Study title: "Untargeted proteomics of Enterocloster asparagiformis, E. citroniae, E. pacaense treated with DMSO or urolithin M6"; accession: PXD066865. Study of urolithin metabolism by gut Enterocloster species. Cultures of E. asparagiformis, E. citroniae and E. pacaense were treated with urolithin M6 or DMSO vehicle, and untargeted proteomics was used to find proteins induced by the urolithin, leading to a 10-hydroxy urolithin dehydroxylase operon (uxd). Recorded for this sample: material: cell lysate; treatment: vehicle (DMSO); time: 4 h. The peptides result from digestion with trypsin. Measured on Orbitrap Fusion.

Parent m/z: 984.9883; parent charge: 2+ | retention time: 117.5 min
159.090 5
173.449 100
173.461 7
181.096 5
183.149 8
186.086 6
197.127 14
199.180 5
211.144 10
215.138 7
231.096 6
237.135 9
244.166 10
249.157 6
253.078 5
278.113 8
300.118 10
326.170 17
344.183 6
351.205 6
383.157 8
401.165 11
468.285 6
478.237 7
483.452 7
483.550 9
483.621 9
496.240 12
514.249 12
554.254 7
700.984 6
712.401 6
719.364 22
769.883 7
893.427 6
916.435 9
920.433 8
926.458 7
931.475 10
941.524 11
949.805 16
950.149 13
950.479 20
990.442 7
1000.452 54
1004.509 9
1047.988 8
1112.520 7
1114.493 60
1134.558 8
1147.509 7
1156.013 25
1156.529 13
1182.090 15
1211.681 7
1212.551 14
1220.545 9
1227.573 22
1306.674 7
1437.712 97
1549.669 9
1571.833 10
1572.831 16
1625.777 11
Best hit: ITESTPLINPYWEYSR
Match probability: 0.99
Competing matches: none in contention
Theoretical neutral mass: 1967.9629 Da
Mass error: -0.4 ppm
Intensity explained: 38%
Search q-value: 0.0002
Measured neutral mass: 1967.962 Da
Assigned peaks: Imm-W at 159.090 | b2-H2O at 197.127 | b2 at 215.138 | b3-H2O at 326.170 | b3 at 344.183 | b5-H2O at 514.249 | y4 at 554.254 | y11++ at 719.364 | y12++ at 769.883 | y7 at 1000.452 | y8 at 1114.493 | y9 at 1227.573 | y11 at 1437.712 | y13 at 1625.777